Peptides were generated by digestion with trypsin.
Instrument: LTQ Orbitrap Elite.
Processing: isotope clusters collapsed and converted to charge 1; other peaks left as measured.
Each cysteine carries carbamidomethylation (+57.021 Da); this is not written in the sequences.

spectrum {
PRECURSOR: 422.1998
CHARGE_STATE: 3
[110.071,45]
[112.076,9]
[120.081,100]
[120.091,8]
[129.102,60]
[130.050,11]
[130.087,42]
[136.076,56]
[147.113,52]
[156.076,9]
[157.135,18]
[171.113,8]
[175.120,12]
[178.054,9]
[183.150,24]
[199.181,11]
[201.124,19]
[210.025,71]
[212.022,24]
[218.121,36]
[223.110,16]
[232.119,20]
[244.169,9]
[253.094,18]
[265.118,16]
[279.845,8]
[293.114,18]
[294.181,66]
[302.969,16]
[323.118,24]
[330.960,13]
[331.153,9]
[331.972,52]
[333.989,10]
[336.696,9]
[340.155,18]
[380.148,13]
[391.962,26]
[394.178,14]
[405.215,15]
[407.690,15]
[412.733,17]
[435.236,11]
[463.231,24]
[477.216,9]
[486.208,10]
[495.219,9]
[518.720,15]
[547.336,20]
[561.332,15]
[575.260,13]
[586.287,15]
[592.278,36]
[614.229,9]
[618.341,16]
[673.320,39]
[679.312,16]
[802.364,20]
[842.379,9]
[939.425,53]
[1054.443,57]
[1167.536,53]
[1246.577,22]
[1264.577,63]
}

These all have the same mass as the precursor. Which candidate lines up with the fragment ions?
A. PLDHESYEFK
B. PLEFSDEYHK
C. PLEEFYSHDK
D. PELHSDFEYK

A, namely PLDHESYEFK.

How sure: confident, 99%
Explained peaks: 120.081: immonium F | 294.181: y2 | 129.102: y1-H2O | 1054.443: y8 | 136.076: immonium Y | 1167.536: y9 | 939.425: y7 | 147.113: y1 | 110.071: immonium H | 130.087: y1-NH3 | 673.320: y5 | 592.278: b5 | 463.231: b4 | 183.150: a2 | 802.364: y6 | 232.119: b4^2 | 293.114: internal YE | 340.155: b6^2 | 253.094: internal DH | 679.312: b6 | 223.110: b4-H2O^2 | 265.118: internal YE-CO | 586.287: y4 | 518.720: y8-H2O^2 | 405.215: y3-H2O | 380.148: internal ESY | 575.260: y9-H2O^2 | 435.236: a4 | 486.208: b8^2 | 331.153: b6-H2O^2 | 842.379: b7 | 495.219: internal LDHE